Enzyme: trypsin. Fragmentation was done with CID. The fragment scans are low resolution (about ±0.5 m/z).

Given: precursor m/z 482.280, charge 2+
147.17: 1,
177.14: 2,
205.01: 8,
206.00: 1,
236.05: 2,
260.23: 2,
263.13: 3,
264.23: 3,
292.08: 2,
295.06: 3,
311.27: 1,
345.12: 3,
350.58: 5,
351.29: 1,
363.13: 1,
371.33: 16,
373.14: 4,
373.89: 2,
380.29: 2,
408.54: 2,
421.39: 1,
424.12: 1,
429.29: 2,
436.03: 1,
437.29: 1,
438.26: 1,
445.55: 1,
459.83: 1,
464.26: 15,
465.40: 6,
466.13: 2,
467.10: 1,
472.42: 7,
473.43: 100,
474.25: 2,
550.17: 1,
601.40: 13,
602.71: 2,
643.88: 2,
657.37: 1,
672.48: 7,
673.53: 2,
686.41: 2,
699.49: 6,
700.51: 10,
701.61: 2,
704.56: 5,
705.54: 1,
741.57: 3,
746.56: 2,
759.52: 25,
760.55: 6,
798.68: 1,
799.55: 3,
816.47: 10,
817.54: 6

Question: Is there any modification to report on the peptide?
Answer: No, nothing to report.

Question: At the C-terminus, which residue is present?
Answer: The residue is lysine (K).

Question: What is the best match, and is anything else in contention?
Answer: FGSAEVLLK [0.99]

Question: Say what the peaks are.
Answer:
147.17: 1 ?,
177.14: 2 ?,
205.01: 8 b2,
206.00: 1 ?,
236.05: 2 ?,
260.23: 2 y2,
263.13: 3 ?,
264.23: 3 ?,
292.08: 2 ?,
295.06: 3 ?,
311.27: 1 ?,
345.12: 3 b4-18,
350.58: 5 ?,
351.29: 1 ?,
363.13: 1 ?,
371.33: 16 y7-18(2+),
373.14: 4 ?,
373.89: 2 ?,
380.29: 2 ?,
408.54: 2 ?,
421.39: 1 ?,
424.12: 1 ?,
429.29: 2 ?,
436.03: 1 ?,
437.29: 1 ?,
438.26: 1 ?,
445.55: 1 ?,
459.83: 1 ?,
464.26: 15 a5,
465.40: 6 ?,
466.13: 2 ?,
467.10: 1 ?,
472.42: 7 y4,
473.43: 100 parent-18(2+),
474.25: 2 ?,
550.17: 1 ?,
601.40: 13 y5,
602.71: 2 ?,
643.88: 2 ?,
657.37: 1 ?,
672.48: 7 y6,
673.53: 2 y6 isotope,
686.41: 2 ?,
699.49: 6 ?,
700.51: 10 ?,
701.61: 2 ?,
704.56: 5 ?,
705.54: 1 ?,
741.57: 3 y7-18,
746.56: 2 ?,
759.52: 25 y7,
760.55: 6 y7 isotope,
798.68: 1 ?,
799.55: 3 ?,
816.47: 10 y8,
817.54: 6 ?

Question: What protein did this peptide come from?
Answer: Small ribosomal subunit protein uS5 (rpsE, A0A1M5ZT43, Butyrivibrio fibrisolvens), residues 92 to 100 (not unique: other genes encoding it, 1).

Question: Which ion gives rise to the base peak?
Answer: Peak at m/z 473.43, assigned parent-18(2+): the whole peptide after loss of water.